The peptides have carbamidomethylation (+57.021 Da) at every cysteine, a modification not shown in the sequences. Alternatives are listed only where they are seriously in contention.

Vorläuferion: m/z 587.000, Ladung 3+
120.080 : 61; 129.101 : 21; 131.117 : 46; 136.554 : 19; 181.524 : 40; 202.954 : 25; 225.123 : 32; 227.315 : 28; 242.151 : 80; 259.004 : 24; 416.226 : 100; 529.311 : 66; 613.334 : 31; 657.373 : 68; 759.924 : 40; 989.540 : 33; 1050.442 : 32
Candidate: LQLQKSQYLQLGPSR (confidence 90%)
Calculated mass: 1757.9788 Da
Explained intensity: 51%
Protein: CREB-regulated transcription coactivator 1 (CRTC1, Q6UUV9)
Protein's organism: Homo sapiens
Assignments: 416.226: y(4), 242.151: b(2), 657.373: y(6), 529.311: y(5), 989.540: b(8), 225.123: b(2)-17

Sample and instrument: Sample source (organism): Homo sapiens. Recorded for this sample: strain: HAP1; material: cells; genotype: ADO knockout, transfected with JUNB-FLAG plasmid; health: chronic myelogenous leukemia derived cell line; treatment: non-targeting control siRNA; dose: 25 nM siRNA; medium: IMDM; extract: JUNB-FLAG immunoprecipitation (Flag-Trap), Arg-C digest. The peptide ions were fragmented by HCD; the mass spectrometer was Orbitrap Eclipse.